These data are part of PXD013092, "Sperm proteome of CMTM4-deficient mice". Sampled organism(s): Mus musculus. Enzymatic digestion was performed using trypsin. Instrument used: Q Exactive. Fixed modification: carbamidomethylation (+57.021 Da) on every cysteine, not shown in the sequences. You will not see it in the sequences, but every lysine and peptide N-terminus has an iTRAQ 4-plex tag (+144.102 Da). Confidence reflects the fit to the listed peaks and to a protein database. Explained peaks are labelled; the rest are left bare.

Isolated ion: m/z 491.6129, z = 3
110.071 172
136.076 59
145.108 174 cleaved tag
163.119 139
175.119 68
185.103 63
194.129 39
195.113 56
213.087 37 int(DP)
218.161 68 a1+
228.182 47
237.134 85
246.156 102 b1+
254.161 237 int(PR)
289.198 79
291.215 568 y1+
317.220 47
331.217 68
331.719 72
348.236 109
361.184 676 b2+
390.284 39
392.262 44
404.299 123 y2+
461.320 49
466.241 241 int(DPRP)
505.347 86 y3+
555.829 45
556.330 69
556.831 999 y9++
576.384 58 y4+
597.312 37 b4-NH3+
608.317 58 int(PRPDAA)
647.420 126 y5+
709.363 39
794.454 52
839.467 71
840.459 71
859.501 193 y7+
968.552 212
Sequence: TDPRPDAATIK [confident, 99%]
Modified residues: only the fixed ones; Theoretical neutral mass: 1471.8238 Da; Explained intensity: 68%; Bonds covered: 8 of 10; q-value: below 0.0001; Order not shown by the fragments: P3-R4, P5-D6